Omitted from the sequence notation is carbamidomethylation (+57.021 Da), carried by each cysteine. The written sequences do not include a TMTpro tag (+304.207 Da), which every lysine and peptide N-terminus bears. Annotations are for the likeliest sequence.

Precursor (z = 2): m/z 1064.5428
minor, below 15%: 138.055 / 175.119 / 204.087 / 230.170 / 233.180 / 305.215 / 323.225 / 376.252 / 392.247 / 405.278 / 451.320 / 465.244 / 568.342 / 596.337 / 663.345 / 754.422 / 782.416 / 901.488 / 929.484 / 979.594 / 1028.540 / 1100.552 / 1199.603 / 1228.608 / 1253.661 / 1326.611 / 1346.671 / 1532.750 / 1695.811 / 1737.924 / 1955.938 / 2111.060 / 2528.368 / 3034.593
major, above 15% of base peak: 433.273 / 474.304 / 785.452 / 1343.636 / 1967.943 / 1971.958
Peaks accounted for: 175.119 (y1 +R), 474.304 (y4 +TVV), 785.452 (y7 +PVD), 1028.540 (y9 +QD), 1199.603 (y11 +GN), 1346.671 (y12 +F), 1532.750 (y13 +W), 1695.811 (y14 +Y), 433.273 (b1 +Q), 596.337 (b2 +Y), 782.416 (b3 +W), 929.484 (b4 +F), 1100.552 (b6 +GN), 1228.608 (b7 +Q), 1343.636 (b8 +D), 1326.611 (b8-NH3), 405.278 (a1), 568.342 (a2), 754.422 (a3), 901.488 (a4), 305.215 (cleaved tag)
Proposed peptides:
1. QYWFGNQDPVDTVVR (confident, 99%)
Modified residues: only the fixed ones
Chemical formula: C91[13C]7H143N23[15N]2O28
Theoretical neutral mass: 2127.0710 Da
Bonds covered: 9 of 14
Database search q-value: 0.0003
Protein: Zinc finger FYVE domain-containing protein 1 (Zfyve1, D4A3T4)
Neutral mass: 2127.071 Da

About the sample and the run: The sample was sourced from Rattus norvegicus. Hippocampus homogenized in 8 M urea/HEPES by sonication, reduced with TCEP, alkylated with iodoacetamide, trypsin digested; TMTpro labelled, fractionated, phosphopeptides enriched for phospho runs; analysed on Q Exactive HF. The protein sample was treated with trypsin for digestion. Source instrument: Q Exactive HF.